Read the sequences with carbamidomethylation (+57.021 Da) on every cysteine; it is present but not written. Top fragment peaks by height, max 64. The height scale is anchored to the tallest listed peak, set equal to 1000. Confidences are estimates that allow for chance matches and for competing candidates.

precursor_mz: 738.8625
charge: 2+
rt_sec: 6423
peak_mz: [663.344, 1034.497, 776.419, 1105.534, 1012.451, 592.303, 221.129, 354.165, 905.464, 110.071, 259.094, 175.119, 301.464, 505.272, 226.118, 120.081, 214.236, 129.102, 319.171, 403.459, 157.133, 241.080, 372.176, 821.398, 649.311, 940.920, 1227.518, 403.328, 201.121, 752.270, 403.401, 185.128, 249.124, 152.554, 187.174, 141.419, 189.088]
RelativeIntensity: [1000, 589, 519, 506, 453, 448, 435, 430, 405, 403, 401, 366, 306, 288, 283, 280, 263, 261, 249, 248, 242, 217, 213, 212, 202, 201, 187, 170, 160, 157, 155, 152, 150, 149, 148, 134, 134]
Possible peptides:
  EELAEELASSVSGR	confident, 99%
Elemental formula: C60H101N17O26
Share of listed intensity explained: 54%
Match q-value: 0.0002
Observed mass: 1475.710 Da
Order not fixed by the main ion series: S10-V11, S12-G13
Interpreted peaks: 175.119 (y1) | 319.171 (y3) | 505.272 (y5) | 592.303 (y6) | 663.344 (y7) | 776.419 (y8) | 905.464 (y9) | 1034.497 (y10) | 1105.534 (y11) | 259.094 (b2) | 372.176 (b3) | 241.080 (b2-H2O) | 354.165 (b3-H2O) | 157.133 (internal LA-CO) | 185.128 (internal LA)

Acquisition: The biological source of the sample is Sus scrofa domesticus. Proteins were proteolysed with trypsin. MS2 spectra: HCD, acquired on Q Exactive HF.